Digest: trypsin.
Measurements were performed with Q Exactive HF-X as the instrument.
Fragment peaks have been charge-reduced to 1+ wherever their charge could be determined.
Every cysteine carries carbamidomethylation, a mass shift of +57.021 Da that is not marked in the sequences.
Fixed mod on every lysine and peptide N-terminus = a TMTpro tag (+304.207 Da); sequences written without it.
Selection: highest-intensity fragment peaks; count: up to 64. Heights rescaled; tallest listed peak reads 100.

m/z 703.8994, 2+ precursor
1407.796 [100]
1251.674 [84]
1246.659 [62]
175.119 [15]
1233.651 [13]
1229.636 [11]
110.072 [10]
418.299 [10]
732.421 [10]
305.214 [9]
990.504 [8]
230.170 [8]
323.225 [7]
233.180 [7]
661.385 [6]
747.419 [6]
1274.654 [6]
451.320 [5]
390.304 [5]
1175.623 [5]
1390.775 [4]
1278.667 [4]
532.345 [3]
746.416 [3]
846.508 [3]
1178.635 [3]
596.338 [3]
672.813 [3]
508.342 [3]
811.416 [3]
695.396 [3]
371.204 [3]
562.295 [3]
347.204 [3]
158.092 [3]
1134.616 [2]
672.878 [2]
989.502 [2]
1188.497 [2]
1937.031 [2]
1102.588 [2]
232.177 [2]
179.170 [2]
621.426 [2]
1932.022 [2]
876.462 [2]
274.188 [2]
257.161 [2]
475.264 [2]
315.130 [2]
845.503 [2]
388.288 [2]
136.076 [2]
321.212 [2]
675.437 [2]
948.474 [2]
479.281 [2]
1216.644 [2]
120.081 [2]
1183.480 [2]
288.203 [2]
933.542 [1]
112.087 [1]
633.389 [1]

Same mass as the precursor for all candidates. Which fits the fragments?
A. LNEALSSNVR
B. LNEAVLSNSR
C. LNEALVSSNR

Option A.

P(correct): 99%
Ion assignments: 175.119 y1; 274.188 y2; 475.264 y4; 562.295 y5; 746.416 y7; 989.502 y9; 418.299 b1; 532.345 b2; 661.385 b3; 732.421 b4; 845.503 b5; 158.092 y1-NH3; 257.161 y2-NH3; 371.204 y3-NH3; 390.304 a1; 633.389 a3; 112.087 imm(R-NH3); 305.214 tag ion